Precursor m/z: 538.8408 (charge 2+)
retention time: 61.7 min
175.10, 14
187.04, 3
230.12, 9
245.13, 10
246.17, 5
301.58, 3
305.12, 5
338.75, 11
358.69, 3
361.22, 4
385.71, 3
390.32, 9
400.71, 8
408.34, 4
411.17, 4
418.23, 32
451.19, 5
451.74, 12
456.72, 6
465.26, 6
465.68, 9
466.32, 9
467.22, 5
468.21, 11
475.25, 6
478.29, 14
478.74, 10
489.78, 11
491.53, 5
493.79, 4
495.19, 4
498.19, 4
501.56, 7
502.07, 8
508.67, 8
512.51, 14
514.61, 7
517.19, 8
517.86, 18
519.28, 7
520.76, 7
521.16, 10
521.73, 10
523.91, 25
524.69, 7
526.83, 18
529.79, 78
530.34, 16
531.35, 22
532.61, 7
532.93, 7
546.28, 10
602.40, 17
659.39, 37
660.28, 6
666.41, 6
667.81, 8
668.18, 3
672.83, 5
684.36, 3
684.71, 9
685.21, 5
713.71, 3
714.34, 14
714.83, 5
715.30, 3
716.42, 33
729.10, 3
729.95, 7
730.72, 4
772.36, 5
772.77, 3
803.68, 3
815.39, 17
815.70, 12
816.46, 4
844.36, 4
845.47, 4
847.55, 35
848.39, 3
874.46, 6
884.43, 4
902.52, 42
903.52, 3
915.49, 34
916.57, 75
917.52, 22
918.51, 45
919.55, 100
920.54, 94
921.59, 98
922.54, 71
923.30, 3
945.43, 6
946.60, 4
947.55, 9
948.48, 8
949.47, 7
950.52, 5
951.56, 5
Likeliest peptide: (tmtpro)-LLANVSR
Confidence in the match: 0.99
Formula: C41[13C]7H86N12[15N]2O13; Theoretical neutral mass: 1075.6674 Da; Precursor error: -0.4 ppm; Share of listed intensity explained: 24%; Bonds covered: 6 of 6; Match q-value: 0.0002; Taxon: Streptomyces formicae; Residues whose order the peaks leave open: none
Labelled peaks:
  175.10 y1
  361.22 y3
  475.25 y4
  546.28 y5
  659.39 y6
  418.23 b1
  531.35 b2
  602.40 b3
  716.42 b4
  815.39 b5
  902.52 b6
  245.13 y2-NH3
  884.43 b6-H2O
  390.32 a1
  529.79 p-H2O²⁺
  660.28 y6 M+1
  903.52 b6 M+1

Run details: The specimen is from Streptomyces formicae. Sample details: material: whole-cell biomass; medium: SFM agar; time: 5 days growth. The digestion used trypsin. Run on Orbitrap Eclipse, fragmented with CID. MS2 resolution: low (0.5 m/z tolerance).